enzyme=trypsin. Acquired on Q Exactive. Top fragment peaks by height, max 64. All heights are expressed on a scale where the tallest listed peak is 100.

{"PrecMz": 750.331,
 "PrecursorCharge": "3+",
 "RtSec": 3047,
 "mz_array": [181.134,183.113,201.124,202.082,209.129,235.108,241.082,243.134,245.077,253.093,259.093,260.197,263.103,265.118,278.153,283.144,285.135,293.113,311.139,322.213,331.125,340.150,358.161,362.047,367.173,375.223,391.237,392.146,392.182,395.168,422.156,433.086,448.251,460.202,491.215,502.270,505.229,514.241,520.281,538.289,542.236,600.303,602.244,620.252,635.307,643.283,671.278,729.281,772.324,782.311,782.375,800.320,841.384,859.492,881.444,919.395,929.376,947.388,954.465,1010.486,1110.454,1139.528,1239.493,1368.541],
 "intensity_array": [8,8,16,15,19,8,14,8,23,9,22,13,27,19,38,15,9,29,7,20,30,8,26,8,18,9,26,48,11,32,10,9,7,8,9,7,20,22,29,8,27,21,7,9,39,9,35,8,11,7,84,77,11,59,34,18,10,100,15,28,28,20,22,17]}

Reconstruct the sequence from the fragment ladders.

In neutral form, the 3+ precursor at m/z 750.331 has a mass of 2247.971 Da.

y series, read from the C-terminus, beginning at water plus a proton (19.018):
y2 278.153: +259.135 = perhaps K + M (order unknown)
y3 391.237: +113.084 = L/I
y4 520.281: +129.044 = E
y5 635.307: +115.026 = D
y6 782.375: +147.068 = F
y7 881.444: +99.069 = V
y8 1010.486: +129.042 = E
y9 1139.528: +129.042 = E
Delta mass, final y ion to intact peptide (MH+): 1109.45 = residues not identified by this step

The b series is read from the N-terminus and starts from a proton (1.007):
b ion 395.168: +394.161 = residues not identified by this step
b ion 542.236: +147.068 = F
b ion 671.278: +129.042 = E
b ion 800.320: +129.042 = E
b ion 947.388: +147.068 = F
b ion 1110.454: +163.066 = Y
b ion 1239.493: +129.039 = E
b ion 1368.541: +129.048 = E

That gives {394.161}FEEFYEEVFDEL{259.135}; these steps do not settle the rest. Each L may be isoleucine.

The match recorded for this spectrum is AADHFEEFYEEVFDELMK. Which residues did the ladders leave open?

394.161 Da is AADH, whose residues add up to 394.160.
259.135 Da is MK, whose residues add up to 259.135.
Peptide mass: 2247.967 Da (calculated).

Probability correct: 99%
Fragment matches: 235.108 -> int. FD-CO | 241.082 -> int. EE-H2O | 243.134 -> int. EL | 245.077 -> int. DE | 253.093 -> int. DH | 259.093 -> int. EE | 263.103 -> int. FD | 265.118 -> int. YE-CO | 278.153 -> y2 | 283.144 -> int. FY-CO | 285.135 -> int. HF | 293.113 -> int. YE | 311.139 -> int. FY | 340.150 -> int. EEV-H2O | 358.161 -> int. EEV | 367.173 -> a4 | 391.237 -> y3 | 392.146 -> int. FDE | 395.168 -> b4 | 422.156 -> int. YEE | 491.215 -> int. EVFD | 502.270 -> y4-H2O | 505.229 -> int. EEVF | 514.241 -> a5 | 520.281 -> y4 | 542.236 -> b5 | 620.252 -> b10 2+ | 635.307 -> y5 | 643.283 -> y10-NH3 2+ | 671.278 -> b6 | 772.324 -> a7 | 782.311 -> b7-H2O | 782.375 -> y6 | 800.320 -> b7 | 881.444 -> y7 | 919.395 -> y14-NH3 2+ | 929.376 -> b8-H2O | 947.388 -> b8 | 1010.486 -> y8 | 1110.454 -> b9 | 1139.528 -> y9 | 1239.493 -> b10 | 1368.541 -> b11